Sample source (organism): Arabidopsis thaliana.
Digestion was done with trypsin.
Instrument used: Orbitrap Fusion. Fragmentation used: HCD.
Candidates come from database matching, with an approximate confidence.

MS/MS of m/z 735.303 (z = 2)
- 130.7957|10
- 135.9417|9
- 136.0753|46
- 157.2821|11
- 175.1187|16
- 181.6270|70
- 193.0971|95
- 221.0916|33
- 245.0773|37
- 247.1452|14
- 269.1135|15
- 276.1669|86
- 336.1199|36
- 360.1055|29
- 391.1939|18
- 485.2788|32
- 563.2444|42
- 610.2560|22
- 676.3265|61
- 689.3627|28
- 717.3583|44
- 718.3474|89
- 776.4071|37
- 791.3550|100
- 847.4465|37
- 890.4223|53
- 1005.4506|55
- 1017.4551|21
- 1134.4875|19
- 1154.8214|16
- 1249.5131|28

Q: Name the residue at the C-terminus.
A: R = arginine.

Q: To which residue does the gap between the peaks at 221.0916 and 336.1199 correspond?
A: Between the peaks lies a gap of 115.0283, matching aspartate (D), for which the residue mass is 115.0269.

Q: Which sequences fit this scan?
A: GYDEDVDLGDDTR, probability 99%

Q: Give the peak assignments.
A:
- 136.0753: imm(Y)
- 175.1187: y(1)
- 193.0971: a(2)
- 221.0916: b(2)
- 245.0773: internal DE
- 276.1669: y(2)
- 336.1199: b(3)
- 360.1055: internal DED
- 391.1939: y(3)
- 563.2444: y(5)
- 676.3265: y(6)
- 791.3550: y(7)
- 890.4223: y(8)
- 1005.4506: y(9)
- 1134.4875: y(10)
- 1249.5131: y(11)